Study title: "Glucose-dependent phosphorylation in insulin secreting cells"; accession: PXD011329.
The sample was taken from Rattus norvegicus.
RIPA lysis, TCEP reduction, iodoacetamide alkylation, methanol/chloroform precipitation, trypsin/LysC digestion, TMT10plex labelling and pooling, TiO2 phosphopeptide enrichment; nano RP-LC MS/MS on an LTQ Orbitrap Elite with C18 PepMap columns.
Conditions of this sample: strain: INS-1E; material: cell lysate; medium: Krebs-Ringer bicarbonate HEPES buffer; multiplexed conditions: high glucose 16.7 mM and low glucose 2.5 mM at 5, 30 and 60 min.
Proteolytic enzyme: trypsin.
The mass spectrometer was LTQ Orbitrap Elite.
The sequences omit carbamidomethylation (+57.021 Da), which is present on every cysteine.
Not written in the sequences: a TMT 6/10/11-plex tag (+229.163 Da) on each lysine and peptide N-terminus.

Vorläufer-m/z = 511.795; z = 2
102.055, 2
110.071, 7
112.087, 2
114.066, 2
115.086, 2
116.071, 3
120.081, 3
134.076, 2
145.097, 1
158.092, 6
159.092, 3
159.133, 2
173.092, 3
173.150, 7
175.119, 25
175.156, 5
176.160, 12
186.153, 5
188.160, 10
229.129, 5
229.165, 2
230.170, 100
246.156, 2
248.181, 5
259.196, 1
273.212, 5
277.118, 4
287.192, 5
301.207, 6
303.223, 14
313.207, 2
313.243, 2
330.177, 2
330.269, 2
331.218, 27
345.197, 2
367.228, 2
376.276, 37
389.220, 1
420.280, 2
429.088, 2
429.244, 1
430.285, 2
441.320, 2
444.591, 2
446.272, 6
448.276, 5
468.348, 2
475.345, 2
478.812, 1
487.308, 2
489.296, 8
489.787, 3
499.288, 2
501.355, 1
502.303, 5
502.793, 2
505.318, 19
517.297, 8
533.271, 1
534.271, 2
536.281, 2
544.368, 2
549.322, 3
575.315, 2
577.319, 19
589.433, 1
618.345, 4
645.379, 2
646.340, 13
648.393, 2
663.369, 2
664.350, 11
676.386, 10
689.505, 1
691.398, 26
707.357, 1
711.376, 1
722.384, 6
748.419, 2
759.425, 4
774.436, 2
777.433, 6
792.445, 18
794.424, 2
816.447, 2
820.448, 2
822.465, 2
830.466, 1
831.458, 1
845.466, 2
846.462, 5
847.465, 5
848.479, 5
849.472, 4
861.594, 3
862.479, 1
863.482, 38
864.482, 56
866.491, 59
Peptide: AFEVTAR (confidence 99%)
PTMs: only the fixed ones | Chemical formula: C43[13C]4H76N11[15N]O13 | Calculated mass: 1021.5759 Da | Backbone bonds with an ion: 6 of 6 | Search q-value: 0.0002 | Organism: Rattus norvegicus | Measured neutral mass: 1021.575 Da
Fragment matches:
102.06	immonium E
112.09	immonium R-NH3
120.08	immonium F
158.09	y1-NH3
175.12	y1
229.13	y2-NH3
230.17	intact tag
246.16	y2
273.21	a1
301.21	b1
330.18	y3-NH3
420.28	a2
429.24	y4-NH3
446.27	y4
448.28	b2
502.79	precursor-H2O^2
549.32	a3
575.32	y5
577.32	b3
648.39	a4
676.39	b4
722.38	y6
759.43	b5-H2O
777.43	b5
830.47	b6-H2O
848.48	b6